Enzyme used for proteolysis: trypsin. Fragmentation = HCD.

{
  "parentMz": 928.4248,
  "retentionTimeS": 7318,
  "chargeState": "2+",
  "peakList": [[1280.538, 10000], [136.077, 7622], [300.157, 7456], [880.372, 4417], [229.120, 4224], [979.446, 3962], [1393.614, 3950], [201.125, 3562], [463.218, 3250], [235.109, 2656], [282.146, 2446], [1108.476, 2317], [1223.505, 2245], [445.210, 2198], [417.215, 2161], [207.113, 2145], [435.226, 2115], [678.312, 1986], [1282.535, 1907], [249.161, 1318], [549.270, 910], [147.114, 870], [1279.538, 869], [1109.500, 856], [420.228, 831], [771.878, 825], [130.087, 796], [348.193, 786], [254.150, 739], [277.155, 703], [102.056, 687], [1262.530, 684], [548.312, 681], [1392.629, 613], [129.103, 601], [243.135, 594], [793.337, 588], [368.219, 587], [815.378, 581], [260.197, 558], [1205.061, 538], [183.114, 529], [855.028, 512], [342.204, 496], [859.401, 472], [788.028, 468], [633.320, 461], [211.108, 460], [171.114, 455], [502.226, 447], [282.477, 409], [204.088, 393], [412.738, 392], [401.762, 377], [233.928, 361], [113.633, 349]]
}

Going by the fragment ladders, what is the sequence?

The precursor has m/z 928.4248 and charge 2+, which gives a neutral mass of 1854.835 Da.

We read the y series from the C-terminus, starting from water plus a proton (19.018):
y1 147.114: +128.096 = K
y2 260.197: +113.083 = L/I
y3 420.228: +160.031 = C(+57.02)
y4 549.270: +129.042 = E
y5 678.312: +129.042 = E
y6 793.337: +115.025 = D
y7 880.372: +87.035 = S
y8 979.446: +99.074 = V
y9 1108.476: +129.030 = E
y10 1223.505: +115.029 = possibly D
y11 1280.538: +57.033 = G
y12 1393.614: +113.076 = L/I
Taking the last y ion from MH+ leaves 462.23 = an open gap

From the N-terminus, the b series, with one proton (1.007) as its origin:
b2 229.120: +228.113 = a gap that could be D + L/I, or E + V, or M + P
b3 300.157: +71.037 = A
b4 463.218: +163.061 = Y
b6 633.320: +170.102 = a gap that could be A + V, or G + L/I

Result: [gap 228.113]AYLG[gap 115.029]EVSDEEC(cam)LK, incomplete where a mass is shown. Leu and Ile weigh the same, so both are written L.

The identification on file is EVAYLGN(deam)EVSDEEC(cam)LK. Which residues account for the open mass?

The gap of 228.113 is EV, calculated 228.111.
The gap of 115.029 is N(deam), calculated 115.027.
Its calculated mass is 1854.819 Da, and the precursor gives 1854.835.

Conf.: confident, 99%
Fragment annotation:
mz,ion
147.114,y1
260.197,y2
420.228,y3
549.270,y4
678.312,y5
793.337,y6
880.372,y7
979.446,y8
1108.476,y9
1223.505,y10
1280.538,y11
1393.614,y12
229.120,b2
300.157,b3
463.218,b4
633.320,b6
129.103,y1-H2O
130.087,y1-NH3
1262.530,y11-H2O
211.108,b2-H2O
282.146,b3-H2O
445.210,b4-H2O
102.056,a1
201.125,a2
435.226,a4
171.114,internal VA
207.113,internal AY-CO
235.109,internal AY
249.161,internal YL-CO
277.155,internal YL
348.193,internal AYL
136.077,immonium Y